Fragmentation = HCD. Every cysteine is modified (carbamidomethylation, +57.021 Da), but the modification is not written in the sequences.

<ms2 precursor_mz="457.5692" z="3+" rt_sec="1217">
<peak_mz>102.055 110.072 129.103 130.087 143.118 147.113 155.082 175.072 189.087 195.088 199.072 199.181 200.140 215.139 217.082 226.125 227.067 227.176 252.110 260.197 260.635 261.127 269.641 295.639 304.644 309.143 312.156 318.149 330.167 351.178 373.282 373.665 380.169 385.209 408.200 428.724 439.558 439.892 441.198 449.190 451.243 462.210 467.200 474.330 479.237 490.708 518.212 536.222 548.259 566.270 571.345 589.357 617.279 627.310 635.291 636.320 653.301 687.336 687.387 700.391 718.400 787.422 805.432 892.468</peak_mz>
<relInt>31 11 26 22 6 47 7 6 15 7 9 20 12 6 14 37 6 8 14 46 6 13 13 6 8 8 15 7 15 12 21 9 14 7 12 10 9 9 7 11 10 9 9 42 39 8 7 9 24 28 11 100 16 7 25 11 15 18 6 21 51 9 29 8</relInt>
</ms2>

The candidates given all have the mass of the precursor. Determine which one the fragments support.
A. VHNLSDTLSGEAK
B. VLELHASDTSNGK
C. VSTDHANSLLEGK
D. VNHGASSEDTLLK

D, that is, VNHGASSEDTLLK. Matching the b and y ions to the spectrum gives 3 for A, 2 for B, 2 for C and 15 for D.

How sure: near certain
What each peak is: 147.11 (y1); 260.20 (y2); 373.28 (y3); 474.33 (y4); 589.36 (y5); 718.40 (y6); 805.43 (y7); 892.47 (y8); 636.32 (y12++); 351.18 (b3); 408.20 (b4); 479.24 (b5); 566.27 (b6); 653.30 (b7); 449.19 (b9++); 129.10 (y1-H2O); 130.09 (y1-NH3); 571.35 (y5-H2O); 700.39 (y6-H2O); 787.42 (y7-H2O); 627.31 (y12-H2O++); 462.21 (b5-NH3); 548.26 (b6-H2O); 635.29 (b7-H2O); 318.15 (b7-H2O++); 490.71 (b10-H2O++); 451.24 (a5); 175.07 (internal SS); 189.09 (internal SE-CO); 195.09 (internal HG); 199.07 (internal SE-H2O); 199.18 (internal LL-CO); 215.14 (internal TL); 217.08 (internal SE); 227.18 (internal LL); 252.11 (internal NH); 312.16 (internal DTL-H2O); 330.17 (internal DTL); 380.17 (internal NHGA); 102.06 (imm E); 110.07 (imm H)